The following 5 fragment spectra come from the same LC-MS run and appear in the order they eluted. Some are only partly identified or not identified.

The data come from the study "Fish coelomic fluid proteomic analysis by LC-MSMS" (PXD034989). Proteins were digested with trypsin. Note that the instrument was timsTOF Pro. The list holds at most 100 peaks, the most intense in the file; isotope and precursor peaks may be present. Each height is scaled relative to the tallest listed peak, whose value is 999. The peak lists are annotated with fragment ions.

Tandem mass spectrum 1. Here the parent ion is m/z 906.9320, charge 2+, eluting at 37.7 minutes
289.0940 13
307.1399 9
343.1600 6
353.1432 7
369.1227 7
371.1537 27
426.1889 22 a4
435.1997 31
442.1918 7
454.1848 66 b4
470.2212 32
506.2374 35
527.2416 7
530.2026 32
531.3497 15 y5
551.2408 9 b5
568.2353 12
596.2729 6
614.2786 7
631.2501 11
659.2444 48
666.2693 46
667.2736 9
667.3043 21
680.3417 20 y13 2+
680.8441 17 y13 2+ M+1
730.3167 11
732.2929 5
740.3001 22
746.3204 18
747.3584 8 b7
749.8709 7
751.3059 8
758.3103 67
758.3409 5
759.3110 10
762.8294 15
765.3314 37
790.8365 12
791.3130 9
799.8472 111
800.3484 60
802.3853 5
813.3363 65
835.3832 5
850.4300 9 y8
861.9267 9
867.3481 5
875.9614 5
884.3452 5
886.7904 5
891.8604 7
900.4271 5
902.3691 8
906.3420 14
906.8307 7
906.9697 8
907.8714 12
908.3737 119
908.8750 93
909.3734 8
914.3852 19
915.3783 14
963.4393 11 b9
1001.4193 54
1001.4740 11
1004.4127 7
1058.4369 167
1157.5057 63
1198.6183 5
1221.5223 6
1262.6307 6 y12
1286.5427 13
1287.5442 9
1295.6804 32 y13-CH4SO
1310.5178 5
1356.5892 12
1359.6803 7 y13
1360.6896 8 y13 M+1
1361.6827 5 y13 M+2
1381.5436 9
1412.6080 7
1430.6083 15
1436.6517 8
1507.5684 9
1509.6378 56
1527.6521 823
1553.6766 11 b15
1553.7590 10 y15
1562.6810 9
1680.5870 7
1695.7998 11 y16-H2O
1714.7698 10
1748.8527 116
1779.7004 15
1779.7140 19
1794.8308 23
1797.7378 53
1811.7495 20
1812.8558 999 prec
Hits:
1. VC[+57.0215]GHPPVTDGM[+15.9949]DTLGLK | 0.90
Mass error: -2.8 ppm
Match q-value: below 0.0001
Order taken from the database: V1-C2, G3-H4, P6-V7, T8-D9, G10-D12, T13-G15, L16-K17
Likely also present: GC[+57.0215]APGSEVGSPFC[+57.0215]AQC[+57.0215]K, 2+, precursor 906.38. Ions: 289.0940 (b3), 435.1997 (y3), 506.2374 (y4), 530.2026 (b6), 659.2444 (b7), 666.2693 (y5), 758.3103 (b8), 813.3363 (y6), 902.3691 (b10)

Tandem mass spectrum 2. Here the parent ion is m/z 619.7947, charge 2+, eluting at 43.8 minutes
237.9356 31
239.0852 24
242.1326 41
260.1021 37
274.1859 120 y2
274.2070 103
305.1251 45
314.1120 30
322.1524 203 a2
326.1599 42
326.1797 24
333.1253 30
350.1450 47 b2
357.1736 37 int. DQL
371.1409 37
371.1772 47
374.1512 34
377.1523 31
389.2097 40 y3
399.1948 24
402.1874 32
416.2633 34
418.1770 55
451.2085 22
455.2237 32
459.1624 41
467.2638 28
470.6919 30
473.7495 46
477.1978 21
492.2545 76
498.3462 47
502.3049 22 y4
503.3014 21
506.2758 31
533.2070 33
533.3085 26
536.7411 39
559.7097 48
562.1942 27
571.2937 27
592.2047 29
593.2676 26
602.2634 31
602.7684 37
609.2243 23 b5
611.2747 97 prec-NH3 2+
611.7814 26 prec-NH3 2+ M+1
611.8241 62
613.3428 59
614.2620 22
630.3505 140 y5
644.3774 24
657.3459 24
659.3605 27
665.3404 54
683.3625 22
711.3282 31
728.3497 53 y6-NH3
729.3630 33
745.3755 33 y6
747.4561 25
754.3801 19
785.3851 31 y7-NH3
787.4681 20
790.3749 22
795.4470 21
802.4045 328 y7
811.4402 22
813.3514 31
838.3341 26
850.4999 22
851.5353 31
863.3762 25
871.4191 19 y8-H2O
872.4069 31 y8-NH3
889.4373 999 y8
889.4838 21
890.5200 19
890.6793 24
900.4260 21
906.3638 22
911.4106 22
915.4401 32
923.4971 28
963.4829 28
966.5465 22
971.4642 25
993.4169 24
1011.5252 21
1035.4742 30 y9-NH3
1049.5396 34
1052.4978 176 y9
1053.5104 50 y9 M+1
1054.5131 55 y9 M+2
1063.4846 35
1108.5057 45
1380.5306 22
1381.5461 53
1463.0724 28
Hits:
1. WYSGDQLDVR | 0.99
Mass error: +1.7 ppm
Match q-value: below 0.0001
Order taken from the database: V9-R10

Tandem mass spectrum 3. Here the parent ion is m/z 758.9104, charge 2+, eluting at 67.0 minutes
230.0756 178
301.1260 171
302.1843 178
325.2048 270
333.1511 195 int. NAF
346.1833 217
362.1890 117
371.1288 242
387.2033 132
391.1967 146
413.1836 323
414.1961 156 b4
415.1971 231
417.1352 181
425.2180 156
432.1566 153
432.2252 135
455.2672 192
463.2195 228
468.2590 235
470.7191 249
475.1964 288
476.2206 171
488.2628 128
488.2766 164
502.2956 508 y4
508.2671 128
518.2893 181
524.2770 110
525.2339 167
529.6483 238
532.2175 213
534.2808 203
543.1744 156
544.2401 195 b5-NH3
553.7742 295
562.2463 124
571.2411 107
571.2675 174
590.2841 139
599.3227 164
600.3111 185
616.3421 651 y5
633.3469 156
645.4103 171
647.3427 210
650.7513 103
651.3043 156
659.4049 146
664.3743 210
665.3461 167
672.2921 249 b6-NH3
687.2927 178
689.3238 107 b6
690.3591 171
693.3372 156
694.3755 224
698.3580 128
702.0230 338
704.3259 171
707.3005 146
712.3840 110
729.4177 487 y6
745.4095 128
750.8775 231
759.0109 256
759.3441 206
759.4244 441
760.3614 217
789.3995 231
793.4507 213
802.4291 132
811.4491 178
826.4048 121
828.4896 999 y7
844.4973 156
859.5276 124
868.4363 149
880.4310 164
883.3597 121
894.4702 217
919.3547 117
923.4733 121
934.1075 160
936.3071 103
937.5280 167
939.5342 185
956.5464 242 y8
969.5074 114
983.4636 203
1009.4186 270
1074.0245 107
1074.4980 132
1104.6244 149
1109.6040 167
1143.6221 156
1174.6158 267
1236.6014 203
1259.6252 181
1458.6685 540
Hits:
1. LDNAFQVLNQNIK | 0.99
Mass error: +1.1 ppm
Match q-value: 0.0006
Order taken from the database: L1-A4, Q10-K13

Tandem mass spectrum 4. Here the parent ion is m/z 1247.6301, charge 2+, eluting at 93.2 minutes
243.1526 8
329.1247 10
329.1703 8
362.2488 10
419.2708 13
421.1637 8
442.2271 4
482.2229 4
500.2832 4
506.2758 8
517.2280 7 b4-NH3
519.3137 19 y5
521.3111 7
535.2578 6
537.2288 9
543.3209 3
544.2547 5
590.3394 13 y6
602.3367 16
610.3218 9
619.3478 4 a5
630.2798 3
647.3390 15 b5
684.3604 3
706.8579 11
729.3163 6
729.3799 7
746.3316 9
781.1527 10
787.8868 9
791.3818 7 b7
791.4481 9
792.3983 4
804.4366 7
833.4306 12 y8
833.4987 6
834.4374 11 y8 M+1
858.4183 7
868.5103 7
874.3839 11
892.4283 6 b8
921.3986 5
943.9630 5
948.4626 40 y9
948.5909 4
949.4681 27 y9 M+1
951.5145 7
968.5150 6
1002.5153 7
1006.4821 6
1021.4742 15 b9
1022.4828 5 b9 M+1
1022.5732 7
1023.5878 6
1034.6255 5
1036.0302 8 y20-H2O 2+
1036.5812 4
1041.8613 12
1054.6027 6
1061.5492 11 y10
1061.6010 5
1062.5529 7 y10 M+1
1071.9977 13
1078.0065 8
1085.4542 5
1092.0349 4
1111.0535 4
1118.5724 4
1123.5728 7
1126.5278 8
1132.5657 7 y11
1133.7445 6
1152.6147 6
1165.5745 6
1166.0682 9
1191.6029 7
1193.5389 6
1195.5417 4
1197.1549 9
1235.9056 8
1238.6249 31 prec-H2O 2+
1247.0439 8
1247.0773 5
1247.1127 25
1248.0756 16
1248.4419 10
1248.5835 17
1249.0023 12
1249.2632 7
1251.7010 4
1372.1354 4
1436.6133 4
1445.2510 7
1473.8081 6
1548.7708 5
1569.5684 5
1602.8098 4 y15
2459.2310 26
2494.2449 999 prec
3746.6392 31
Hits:
1. IYEQLSGTEILDAIDNEATGTLK | 0.90
Mass error: -1.2 ppm
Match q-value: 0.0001
Order taken from the database: I1-L5, S6-G7, I10-D12, N16-E17, T19-K23

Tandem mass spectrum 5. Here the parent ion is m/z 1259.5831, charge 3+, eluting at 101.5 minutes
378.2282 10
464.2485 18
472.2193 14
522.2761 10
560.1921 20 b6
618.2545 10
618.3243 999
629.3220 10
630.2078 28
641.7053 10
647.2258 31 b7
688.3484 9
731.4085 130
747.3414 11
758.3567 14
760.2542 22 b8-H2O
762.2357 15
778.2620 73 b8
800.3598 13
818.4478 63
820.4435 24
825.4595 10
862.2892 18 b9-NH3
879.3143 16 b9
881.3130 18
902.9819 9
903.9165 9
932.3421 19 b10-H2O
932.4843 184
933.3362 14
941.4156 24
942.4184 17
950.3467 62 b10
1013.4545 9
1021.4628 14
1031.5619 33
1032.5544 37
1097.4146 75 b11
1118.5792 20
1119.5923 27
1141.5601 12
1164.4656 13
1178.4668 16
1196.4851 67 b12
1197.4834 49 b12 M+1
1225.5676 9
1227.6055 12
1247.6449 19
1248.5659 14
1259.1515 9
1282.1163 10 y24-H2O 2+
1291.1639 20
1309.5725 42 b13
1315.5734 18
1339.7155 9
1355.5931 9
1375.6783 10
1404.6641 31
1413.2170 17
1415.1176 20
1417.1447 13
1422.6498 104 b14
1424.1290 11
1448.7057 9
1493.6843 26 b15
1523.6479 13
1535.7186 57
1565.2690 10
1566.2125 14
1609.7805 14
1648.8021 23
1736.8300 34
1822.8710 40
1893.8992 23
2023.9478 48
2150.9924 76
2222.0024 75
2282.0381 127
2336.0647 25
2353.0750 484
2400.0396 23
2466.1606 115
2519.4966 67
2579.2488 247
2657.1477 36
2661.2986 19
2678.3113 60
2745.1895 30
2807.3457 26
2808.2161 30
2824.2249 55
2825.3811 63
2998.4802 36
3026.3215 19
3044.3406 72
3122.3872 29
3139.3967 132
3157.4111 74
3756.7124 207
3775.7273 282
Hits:
1. GSDNDASMTAFVLIAM[+15.9949]QEASSLC[+57.0215]VQSVNSLPGSM[+15.9949]VK | 0.65
2. GSDNDASMTAFVLIAMQEASSLC[+57.0215]VQSVNSLP[+15.9949]GSM[+15.9949]VK | 0.20
3. another sequence or form | 0.15
Too few site-determining ions to place the modification firmly.